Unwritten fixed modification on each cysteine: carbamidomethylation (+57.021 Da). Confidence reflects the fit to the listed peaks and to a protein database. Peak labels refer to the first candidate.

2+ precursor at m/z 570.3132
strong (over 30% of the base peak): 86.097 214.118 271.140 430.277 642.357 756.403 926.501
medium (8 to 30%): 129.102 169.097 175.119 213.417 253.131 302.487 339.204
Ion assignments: 175.119: y1 +R | 430.277: y4 +GVV | 642.357: y6 +PD | 756.403: y7 +N | 926.501: y9 +GI | 214.118: b2 +VN | 271.140: b3 +G | 253.131: b3-18 | 86.097: imm(L/I)
Proposed peptide: VNGINPDGVVR, 0.99
Formula: C48H82N16O16
Explained intensity: 84%
Bond coverage: 6 of 10
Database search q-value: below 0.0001
Neutral mass: 1138.612 Da
Order not fixed by the main ion series: V1-N2, P6-D7, G8-V10

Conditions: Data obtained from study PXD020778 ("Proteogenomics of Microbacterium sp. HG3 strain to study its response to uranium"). Origin (species): Microbacterium sp. Conditions of this sample: strain: HG3. Proteins were proteolysed with trypsin. Mass spectrometer: Q Exactive HF.